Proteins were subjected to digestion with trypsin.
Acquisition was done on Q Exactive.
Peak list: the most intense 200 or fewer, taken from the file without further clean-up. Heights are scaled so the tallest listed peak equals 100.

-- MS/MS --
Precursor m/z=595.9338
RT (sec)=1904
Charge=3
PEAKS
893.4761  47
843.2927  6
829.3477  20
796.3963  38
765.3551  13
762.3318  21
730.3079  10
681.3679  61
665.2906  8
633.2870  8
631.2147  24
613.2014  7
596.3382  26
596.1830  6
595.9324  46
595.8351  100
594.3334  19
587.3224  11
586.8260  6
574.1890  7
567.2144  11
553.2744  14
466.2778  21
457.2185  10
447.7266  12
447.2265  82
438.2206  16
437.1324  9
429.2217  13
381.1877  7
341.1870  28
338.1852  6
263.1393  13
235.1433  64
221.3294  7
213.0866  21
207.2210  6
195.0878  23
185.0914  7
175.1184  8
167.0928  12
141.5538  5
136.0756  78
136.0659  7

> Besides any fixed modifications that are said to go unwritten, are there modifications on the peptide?
Yes, the peptide has oxidation on M6.

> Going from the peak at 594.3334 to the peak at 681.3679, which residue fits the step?
The two peaks differ by 87.0345; this matches serine (S), residue mass 87.0320.

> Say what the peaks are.
y(3) 466.2778 | y(4) 594.3334 | y(5) 681.3679 | y(5)++ 341.1870 | y(6) 796.3963 | y(7)++ 447.2265 | y(11)++ 665.2906 | y(13)++ 762.3318 | b(2) 263.1393 | b(4) 457.2185 | y(7)-H2O++ 438.2206 | y(11)-CH4SO++ 633.2870 | b(8)-CH4SO 829.3477 | a(2) 235.1433 | a(4) 429.2217 | precursor+++ 595.9324 | internal GH-CO 167.0928 | internal DP-CO 185.0914 | internal GH 195.0878 | internal DP 213.0866 | internal VGHS 381.1877 | internal SM[Oxidation]SD 437.1324 | imm Y 136.0756 | y(7)++ iso1 447.7266

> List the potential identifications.
  YVGHSM[Oxidation]SDPDSQYRK | almost certain